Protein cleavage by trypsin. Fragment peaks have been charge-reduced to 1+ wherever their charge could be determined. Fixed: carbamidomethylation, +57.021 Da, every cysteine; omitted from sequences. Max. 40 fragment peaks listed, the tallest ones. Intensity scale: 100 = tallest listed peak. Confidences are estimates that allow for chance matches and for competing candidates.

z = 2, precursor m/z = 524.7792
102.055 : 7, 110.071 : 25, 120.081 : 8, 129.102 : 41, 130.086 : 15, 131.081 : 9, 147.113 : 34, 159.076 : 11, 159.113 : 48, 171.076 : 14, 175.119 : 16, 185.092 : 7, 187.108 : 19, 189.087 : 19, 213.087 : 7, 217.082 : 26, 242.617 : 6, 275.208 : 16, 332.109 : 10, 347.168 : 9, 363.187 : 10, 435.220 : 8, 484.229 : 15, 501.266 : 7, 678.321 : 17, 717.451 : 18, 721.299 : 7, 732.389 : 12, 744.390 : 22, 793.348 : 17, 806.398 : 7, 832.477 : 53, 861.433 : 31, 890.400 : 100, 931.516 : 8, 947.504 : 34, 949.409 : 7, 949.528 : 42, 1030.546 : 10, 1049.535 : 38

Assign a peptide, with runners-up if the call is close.
TDDSELIKK, probability 99%

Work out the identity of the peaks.
147.11 y1 +K
275.21 y2 +K
717.45 y6
832.48 y7 +D
947.50 y8 +D
217.08 b2 +TD
332.11 b3 +D
129.10 y1-H2O
130.09 y1-NH3
189.09 a2
102.06 imm E

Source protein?
Uncharacterized protein LOC104218649 (LOC104218649, A0A1U7VRC5, Nicotiana sylvestris), residues 81 to 89 (not unique: other genes encoding it, 2).